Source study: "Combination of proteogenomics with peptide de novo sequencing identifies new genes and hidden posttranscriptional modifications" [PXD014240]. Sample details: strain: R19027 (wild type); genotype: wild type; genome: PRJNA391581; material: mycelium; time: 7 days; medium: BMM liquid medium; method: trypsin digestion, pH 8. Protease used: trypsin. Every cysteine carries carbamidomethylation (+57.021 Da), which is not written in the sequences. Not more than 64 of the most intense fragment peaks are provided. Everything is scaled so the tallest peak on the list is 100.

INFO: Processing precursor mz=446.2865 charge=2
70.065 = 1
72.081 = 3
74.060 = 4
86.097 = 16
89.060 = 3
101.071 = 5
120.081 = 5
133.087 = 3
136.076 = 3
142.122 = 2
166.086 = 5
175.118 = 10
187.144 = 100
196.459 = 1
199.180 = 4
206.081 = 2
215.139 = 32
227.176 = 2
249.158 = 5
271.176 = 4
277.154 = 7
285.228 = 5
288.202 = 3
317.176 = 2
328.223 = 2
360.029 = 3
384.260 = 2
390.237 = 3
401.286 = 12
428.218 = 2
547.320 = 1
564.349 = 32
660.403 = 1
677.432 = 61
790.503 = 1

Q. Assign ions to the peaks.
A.
mz,ion
175.12,y1 +R
288.20,y2 +I
401.29,y3 +L
564.35,y4 +Y
677.43,y5 +L
215.14,b2 +TL
328.22,b3 +L
271.18,y2-NH3
384.26,y3-NH3
547.32,y4-NH3
660.40,y5-NH3
74.06,a1
187.14,a2
199.18,int LL-CO
227.18,int LL
249.16,int LY-CO
277.15,int LY
390.24,int LLY
86.10,immonium L/I
136.08,immonium Y

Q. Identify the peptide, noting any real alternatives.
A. TLLYLIR - almost certain, 99%

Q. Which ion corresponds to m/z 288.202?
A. m/z 288.202 = y2; the last 2 residues (IR), charge 1+.

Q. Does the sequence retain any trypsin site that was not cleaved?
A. Zero missed sites.